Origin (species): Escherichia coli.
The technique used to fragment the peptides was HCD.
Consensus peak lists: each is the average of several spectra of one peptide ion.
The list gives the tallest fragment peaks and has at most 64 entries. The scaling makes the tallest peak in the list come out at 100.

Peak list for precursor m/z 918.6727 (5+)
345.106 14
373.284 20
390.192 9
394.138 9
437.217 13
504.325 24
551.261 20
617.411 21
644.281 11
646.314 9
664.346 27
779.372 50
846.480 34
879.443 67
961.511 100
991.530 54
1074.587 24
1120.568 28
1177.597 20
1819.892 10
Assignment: LGEHNIDVLEGNEQFINAAKIITHPNFN(+0.98)GNTLDNDIMLIKL
Assignment confidence: low
Other candidates: LGEHNIDVLEGNEQFINAAKIITHPNFNGN(+0.98)TLDNDIMLIKL [very low]; LGEHNIDVLEGNEQFIN(+0.98)AAKIITHPNFNGNTLDNDIMLIKL [very low]; LGEHNIDVLEGNEQFINAAKIITHPN(+0.98)FNGNTLDNDIMLIKL [very low]
Positional isomers that this scan does not fully resolve.
Ions assigned under the best match: {"y3": 373.28, "y5": 617.41, "y9": 1074.59, "b4": 437.22, "b5": 551.26, "b6": 664.35, "b7": 779.37, "b7^2": 390.19, "b9": 991.53, "b10": 1120.57, "b11": 1177.60, "b12^2": 646.31, "int. DND": 345.11}